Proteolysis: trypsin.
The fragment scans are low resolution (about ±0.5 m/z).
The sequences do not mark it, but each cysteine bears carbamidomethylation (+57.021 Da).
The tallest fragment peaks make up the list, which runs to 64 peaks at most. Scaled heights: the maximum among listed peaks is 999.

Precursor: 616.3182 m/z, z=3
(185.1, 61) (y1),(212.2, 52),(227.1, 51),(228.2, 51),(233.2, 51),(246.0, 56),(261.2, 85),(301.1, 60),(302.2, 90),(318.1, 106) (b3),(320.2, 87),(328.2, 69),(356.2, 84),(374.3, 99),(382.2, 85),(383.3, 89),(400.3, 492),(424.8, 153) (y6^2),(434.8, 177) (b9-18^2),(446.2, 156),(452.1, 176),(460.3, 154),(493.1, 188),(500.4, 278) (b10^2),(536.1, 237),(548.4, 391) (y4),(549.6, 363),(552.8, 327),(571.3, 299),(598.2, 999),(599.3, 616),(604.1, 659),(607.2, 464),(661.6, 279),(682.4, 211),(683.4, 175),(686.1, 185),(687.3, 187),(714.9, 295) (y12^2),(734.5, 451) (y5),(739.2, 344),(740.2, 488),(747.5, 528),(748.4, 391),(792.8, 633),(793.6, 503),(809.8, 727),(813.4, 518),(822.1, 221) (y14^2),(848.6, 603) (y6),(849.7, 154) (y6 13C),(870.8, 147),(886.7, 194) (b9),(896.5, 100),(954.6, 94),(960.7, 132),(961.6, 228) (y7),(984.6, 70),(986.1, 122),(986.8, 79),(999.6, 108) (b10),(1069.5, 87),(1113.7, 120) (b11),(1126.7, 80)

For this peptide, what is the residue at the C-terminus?
Residue: arginine (R).

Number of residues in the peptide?
It contains 16 residues.

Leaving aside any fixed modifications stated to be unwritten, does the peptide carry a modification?
Yes, it carries oxidation on M2 and a heavy SILAC label on R16.

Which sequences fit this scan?
GM[+15.9949]LTGPVTILNWSFER[+10.0083], high

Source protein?
5-methyltetrahydropteroyltriglutamate--homocysteine methyltransferase (metE, A6QE38), residues 539 to 554.

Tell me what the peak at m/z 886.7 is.
For m/z 886.7, the assignment is b9: the first 9 residues (GMLTGPVTI), charge 1+.

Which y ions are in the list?
y1, y4, y5, y6, y7, y12 and y14.

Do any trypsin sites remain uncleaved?
No missed cleavages.